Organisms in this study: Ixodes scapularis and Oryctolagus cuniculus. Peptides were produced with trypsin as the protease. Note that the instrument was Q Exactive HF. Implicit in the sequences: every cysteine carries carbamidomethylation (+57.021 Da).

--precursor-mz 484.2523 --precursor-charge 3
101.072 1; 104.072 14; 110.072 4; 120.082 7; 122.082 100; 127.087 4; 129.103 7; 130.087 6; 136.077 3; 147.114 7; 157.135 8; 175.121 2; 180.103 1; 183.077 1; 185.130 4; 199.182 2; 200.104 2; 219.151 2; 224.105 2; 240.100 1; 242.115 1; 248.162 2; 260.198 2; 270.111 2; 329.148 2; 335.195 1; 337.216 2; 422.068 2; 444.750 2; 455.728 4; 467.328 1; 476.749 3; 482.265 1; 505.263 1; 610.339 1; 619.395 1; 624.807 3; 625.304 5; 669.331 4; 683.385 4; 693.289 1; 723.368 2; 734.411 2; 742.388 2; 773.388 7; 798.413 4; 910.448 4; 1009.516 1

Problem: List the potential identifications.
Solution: LAQEVHGSFFSTK - 99%

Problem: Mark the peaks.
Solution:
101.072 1 [imm(Q)]; 104.072 14 [none]; 110.072 4 [imm(H)]; 120.082 7 [imm(F)]; 122.082 100 [none]; 127.087 4 [none]; 129.103 7 [y1-H2O]; 130.087 6 [y1-NH3]; 136.077 3 [none]; 147.114 7 [y1]; 157.135 8 [a2]; 175.121 2 [none]; 180.103 1 [none]; 183.077 1 [none]; 185.130 4 [b2]; 199.182 2 [none]; 200.104 2 [none]; 219.151 2 [none]; 224.105 2 [none]; 240.100 1 [none]; 242.115 1 [none]; 248.162 2 [y2]; 260.198 2 [none]; 270.111 2 [none]; 329.148 2 [internal AQE]; 335.195 1 [y3]; 337.216 2 [none]; 422.068 2 [none]; 444.750 2 [none]; 455.728 4 [y8^2]; 467.328 1 [none]; 476.749 3 [none]; 482.265 1 [y4]; 505.263 1 [y9^2]; 610.339 1 [none]; 619.395 1 [none]; 624.807 3 [y11-H2O^2]; 625.304 5 [y11-NH3^2]; 669.331 4 [y12^2]; 683.385 4 [none]; 693.289 1 [none]; 723.368 2 [none]; 734.411 2 [none]; 742.388 2 [none]; 773.388 7 [y7]; 798.413 4 [none]; 910.448 4 [y8]; 1009.516 1 [y9]